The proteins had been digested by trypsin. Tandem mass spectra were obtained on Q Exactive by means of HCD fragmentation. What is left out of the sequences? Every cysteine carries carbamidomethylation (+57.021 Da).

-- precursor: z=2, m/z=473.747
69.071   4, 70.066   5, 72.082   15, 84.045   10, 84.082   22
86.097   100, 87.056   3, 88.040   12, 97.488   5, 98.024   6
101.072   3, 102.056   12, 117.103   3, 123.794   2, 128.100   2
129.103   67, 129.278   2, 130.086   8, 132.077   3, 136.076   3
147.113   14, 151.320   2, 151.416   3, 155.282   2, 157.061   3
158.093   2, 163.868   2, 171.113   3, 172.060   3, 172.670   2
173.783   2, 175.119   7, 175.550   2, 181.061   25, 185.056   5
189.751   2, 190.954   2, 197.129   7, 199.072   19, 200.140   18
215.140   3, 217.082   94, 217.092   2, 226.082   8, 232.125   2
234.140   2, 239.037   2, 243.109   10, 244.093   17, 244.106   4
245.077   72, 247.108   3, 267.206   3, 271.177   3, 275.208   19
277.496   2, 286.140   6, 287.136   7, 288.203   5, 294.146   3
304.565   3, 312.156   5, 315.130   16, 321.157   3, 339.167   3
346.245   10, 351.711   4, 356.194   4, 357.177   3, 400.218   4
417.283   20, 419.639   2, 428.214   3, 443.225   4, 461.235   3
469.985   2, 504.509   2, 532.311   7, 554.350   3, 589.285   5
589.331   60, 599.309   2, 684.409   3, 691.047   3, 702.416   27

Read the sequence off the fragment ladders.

In neutral form, the 2+ precursor at m/z 473.747 has a mass of 945.479 Da.

From the C-terminus, the y series, with water plus one proton (19.018) as its origin:
y1 147.113: +128.095 = K
y2 275.208: +128.095 = K
y3 346.245: +71.037 = A
y4 417.283: +71.038 = A
y5 532.311: +115.028 = D
y6 589.331: +57.020 = G
y7 702.416: +113.085 = L/I
Delta (MH+ - last y): 244.07 = a gap that could be D + E, or M(+15.99) + P

So far the sequence reads [gap 244.07]LGDAAKK, with masses in place of the unread parts. L = Leu or Ile.

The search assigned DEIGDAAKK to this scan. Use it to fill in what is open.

244.07 = DE (calculated 244.070)
Total: 945.477 Da calculated, 945.479 Da from the precursor.

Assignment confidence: near certain, 99%
Labelled peaks:
| m/z | ion |
|---|---|
| 84.045 | immonium E-H2O |
| 84.082 | immonium K-NH3 |
| 86.097 | immonium L/I |
| 88.040 | a1 |
| 102.056 | immonium E |
| 129.103 | y1-H2O |
| 130.086 | y1-NH3 |
| 147.113 | y1 |
| 171.113 | internal IG |
| 200.140 | internal AK |
| 217.082 | a2 |
| 244.093 | internal GDA |
| 245.077 | b2 |
| 271.177 | internal AAK |
| 275.208 | y2 |
| 286.140 | internal IGD |
| 315.130 | internal GDAA |
| 346.245 | y3 |
| 351.711 | y7++ |
| 357.177 | internal IGDA |
| 417.283 | y4 |
| 532.311 | y5 |
| 589.331 | y6 |
| 684.409 | y7-H2O |
| 702.416 | y7 |